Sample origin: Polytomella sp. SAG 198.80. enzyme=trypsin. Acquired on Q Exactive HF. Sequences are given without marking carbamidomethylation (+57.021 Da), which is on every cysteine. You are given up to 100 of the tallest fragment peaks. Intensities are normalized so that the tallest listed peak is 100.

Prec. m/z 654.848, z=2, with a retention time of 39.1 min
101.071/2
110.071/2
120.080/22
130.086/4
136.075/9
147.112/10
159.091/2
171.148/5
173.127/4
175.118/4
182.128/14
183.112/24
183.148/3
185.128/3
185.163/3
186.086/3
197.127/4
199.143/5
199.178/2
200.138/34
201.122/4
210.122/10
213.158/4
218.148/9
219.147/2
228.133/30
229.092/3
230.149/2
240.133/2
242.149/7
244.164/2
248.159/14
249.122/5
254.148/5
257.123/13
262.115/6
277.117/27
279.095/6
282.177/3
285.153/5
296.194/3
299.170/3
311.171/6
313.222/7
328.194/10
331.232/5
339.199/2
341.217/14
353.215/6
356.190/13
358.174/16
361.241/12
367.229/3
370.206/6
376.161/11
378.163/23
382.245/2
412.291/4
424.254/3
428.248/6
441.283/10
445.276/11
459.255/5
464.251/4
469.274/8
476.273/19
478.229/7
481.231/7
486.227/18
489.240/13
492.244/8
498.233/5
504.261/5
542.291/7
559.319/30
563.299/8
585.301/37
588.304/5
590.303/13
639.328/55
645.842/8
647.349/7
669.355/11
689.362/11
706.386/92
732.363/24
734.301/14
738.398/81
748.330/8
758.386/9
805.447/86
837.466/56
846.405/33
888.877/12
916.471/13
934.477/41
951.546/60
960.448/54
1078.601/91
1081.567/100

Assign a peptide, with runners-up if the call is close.
1. QVFEVFNNLAK [near certain]

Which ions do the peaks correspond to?
a1 101.071, imm(F) 120.080, y1-NH3 130.086, y1 147.112, int LA 185.128, a2 200.138, y2-NH3 201.122, b2-H2O 210.122, y2 218.148, b2 228.133, int NN 229.092, int FE-CO 249.122, int FN 262.115, int FE 277.117, int NLA 299.170, y3-H2O 313.222, y3 331.232, b3-NH3 358.174, int FNN 376.161, y4-NH3 428.248, y4 445.276, b4-H2O 486.227, int FNNL 489.240, y5-NH3 542.291, y5 559.319, b5-H2O 585.301, prec-H2O++ 645.842, y6-NH3 689.362, y6 706.386, b6-H2O 732.363, y7 805.447, b7-H2O 846.405, y8-H2O 916.471, b8-H2O 960.448, y9 1081.567
Likely interfering peptide: GAVGALVVYDITK, charge 2, m/z 653.37; its peaks: y2 248.159, b4 285.153, b5 356.190, y3 361.241, b6 469.274, y4 476.273, y5 639.328, y6 738.398, y7 837.466